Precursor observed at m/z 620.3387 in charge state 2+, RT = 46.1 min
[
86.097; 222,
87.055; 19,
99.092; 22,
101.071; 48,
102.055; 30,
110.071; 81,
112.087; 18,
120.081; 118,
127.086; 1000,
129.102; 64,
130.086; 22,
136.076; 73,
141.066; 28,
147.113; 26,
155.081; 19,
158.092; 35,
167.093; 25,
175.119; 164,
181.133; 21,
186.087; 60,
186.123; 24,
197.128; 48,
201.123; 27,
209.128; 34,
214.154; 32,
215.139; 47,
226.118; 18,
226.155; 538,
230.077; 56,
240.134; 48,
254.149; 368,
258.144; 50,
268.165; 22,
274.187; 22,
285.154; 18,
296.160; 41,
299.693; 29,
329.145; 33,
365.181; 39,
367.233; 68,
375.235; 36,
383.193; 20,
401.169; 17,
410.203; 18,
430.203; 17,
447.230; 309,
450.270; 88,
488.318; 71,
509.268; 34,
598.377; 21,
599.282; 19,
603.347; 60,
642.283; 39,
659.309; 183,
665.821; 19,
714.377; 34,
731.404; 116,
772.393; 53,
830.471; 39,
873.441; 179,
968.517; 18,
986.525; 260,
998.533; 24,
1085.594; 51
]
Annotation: y1 +R at 175.119, y4 +GSQ at 447.230, y6 +PD at 659.309, y7 +L at 772.393, y8 +T at 873.441, y9 +I at 986.525, y10 +V at 1085.594, b1 +[+57.0215]-P at 155.081, b2 +V at 254.149, b3 +I at 367.233, y1-NH3 at 158.092, y4-NH3 at 430.203, y6-NH3 at 642.283, y9-H2O at 968.517, b4-H2O at 450.270, a1 at 127.086, a2 at 226.155, int IT-H2O at 197.128, int IT at 215.139, int LPDG at 383.193, imm. L/I at 86.097, imm. Q at 101.071, imm. R-NH3 at 112.087
Call: [+57.0215]-PVITLPDGSQR [very likely, 85%]
Mods: carbamidomethylation on the N-terminus
Elemental formula: C53H90N16O18
Calculated monoisotopic mass: 1238.6619 Da
Matched intensity: 70%
Bonds covered: 7 of 10
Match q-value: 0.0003
Taxon: Escherichia coli
Measured neutral mass: 1238.663 Da
Order not shown by the fragments: P6-D7, G8-Q10

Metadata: Source species: Escherichia coli. For digestion, trypsin was used. Note that the data were acquired on Q Exactive with HCD fragmentation.